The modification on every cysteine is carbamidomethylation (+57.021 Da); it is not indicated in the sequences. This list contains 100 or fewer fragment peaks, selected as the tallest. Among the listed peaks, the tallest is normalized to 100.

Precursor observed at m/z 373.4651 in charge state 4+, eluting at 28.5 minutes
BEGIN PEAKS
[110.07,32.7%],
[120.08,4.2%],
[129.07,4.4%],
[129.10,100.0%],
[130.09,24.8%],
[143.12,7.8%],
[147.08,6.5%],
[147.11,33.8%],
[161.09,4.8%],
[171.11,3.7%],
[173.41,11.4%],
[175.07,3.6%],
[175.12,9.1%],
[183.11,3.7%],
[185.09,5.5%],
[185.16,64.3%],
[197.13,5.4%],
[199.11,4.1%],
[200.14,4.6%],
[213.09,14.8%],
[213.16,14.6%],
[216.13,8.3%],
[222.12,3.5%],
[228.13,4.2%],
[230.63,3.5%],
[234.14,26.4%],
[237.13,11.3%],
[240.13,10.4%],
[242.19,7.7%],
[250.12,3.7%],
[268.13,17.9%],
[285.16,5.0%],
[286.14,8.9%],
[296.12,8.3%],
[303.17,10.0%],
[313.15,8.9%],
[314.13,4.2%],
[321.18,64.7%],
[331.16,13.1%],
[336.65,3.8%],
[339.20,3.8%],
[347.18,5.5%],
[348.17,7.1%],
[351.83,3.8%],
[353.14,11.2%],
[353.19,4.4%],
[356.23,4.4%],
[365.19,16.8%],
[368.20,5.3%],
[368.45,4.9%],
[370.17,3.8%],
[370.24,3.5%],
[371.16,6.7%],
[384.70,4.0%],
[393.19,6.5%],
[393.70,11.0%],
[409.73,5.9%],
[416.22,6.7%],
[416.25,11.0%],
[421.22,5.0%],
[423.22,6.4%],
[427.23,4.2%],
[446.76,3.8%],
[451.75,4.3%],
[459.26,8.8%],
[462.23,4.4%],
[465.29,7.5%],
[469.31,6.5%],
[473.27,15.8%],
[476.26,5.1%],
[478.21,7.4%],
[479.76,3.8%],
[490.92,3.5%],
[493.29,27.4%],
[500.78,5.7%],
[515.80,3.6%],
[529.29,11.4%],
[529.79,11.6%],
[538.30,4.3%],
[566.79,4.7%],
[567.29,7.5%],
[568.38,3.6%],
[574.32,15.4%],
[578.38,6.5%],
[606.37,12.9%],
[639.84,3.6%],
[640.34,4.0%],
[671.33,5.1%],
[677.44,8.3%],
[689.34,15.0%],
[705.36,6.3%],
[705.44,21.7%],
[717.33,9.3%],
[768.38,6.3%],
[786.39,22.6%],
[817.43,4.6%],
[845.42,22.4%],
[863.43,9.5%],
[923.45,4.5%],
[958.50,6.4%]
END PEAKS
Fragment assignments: 147.11 -> y1 +K; 234.14 -> y2 +S; 303.17 -> y3 +S(-h2o); 416.25 -> y4 +I; 473.27 -> y5 +G; 574.32 -> y6 +T; 689.34 -> y7 +D; 786.39 -> y8 +P; 393.70 -> y8++; 923.45 -> y9 +H; 462.23 -> y9++; 639.84 -> y12++ +KQV; 213.16 -> b2 +VL; 469.31 -> b4 +KQ; 568.38 -> b5 +V; 705.44 -> b6 +H; 459.26 -> b8++ +PD; 538.30 -> b10++ +TG; 129.10 -> y1-H2O; 130.09 -> y1-NH3; 216.13 -> y2-H2O; 285.16 -> y3-H2O; 286.14 -> y3-NH3; 228.13 -> y5-H2O++; 671.33 -> y7-H2O; 768.38 -> y8-H2O; 384.70 -> y8-H2O++; 566.79 -> y11-H2O++; 567.29 -> y11-NH3++; 500.78 -> b9-H2O++; 529.29 -> b10-H2O++; 185.16 -> a2; 677.44 -> a6; 143.12 -> internal-GI-CO; 171.11 -> internal-GI; 183.11 -> internal-IS(-h2o); 185.09 -> internal-PD-CO; 213.09 -> internal-PD; 222.12 -> internal-GIS(-h2o)-H2O; 237.13 -> internal-VH; 240.13 -> internal-GIS(-h2o); 242.19 -> internal-LK; 296.12 -> internal-PDT-H2O; 314.13 -> internal-PDT; 356.23 -> internal-KQV; 365.19 -> internal-QVH; 370.24 -> internal-LKQ; 371.16 -> internal-PDTG; 493.29 -> internal-KQVH; 110.07 -> H immonium; 529.79 -> b10-H2O++ M+1; 640.34 -> y12++ M+1
Sequence: VLKQVHPDTGIS(-h2o)SK 40%; alternatively VLKQVHPDT(-h2o)GISSK 35%; alternatively something unlisted 25%
Measured neutral mass: 1489.831 Da

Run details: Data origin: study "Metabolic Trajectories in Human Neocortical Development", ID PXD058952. Derived from Homo sapiens. The proteins had been digested by trypsin. Data were collected with HCD fragmentation on Orbitrap Fusion.